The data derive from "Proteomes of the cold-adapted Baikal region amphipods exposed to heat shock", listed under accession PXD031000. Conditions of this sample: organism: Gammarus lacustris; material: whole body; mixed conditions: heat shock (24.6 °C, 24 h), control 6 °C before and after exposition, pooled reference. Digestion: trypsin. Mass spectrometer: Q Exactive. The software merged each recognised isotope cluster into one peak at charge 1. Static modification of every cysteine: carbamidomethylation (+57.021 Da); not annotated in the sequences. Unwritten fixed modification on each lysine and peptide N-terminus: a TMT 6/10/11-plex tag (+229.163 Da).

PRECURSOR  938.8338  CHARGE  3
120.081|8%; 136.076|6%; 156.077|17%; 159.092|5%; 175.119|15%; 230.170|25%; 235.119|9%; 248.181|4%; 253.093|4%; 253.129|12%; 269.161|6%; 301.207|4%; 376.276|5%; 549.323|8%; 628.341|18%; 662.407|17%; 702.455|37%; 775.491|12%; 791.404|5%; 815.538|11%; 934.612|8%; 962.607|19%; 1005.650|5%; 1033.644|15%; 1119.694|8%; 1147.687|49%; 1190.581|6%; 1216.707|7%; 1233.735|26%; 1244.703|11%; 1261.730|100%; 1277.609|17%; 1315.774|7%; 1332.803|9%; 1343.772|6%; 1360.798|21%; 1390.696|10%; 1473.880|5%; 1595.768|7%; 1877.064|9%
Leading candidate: KDLFANNVLSGGTTM(ox)YPGIADR, probability 0.99
Molecular formula: C118[13C]8H202N30[15N]2O38S
Calculated mass: 2813.4788 Da
Mass error: +0.3 ppm
Matched intensity: 79%
Backbone bonds with an ion: 12 of 21
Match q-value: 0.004
Labelled peaks: {"Imm-F": 120.081, "Imm-Y": 136.076, "y1": 175.119, "intact tag": 230.170, "y6": 628.341, "b2": 702.455, "y7": 791.404, "b3": 815.538, "a4": 934.612, "b4": 962.607, "a5": 1005.650, "b5": 1033.644, "a6": 1119.694, "b6": 1147.687, "y12-CH4SO": 1190.581, "a7": 1233.735, "b7-NH3": 1244.703, "b7": 1261.730, "y13-CH4SO": 1277.609, "a8": 1332.803, "b8-NH3": 1343.772, "b8": 1360.798, "y14-CH4SO": 1390.696, "b9": 1473.880, "b14": 1877.064}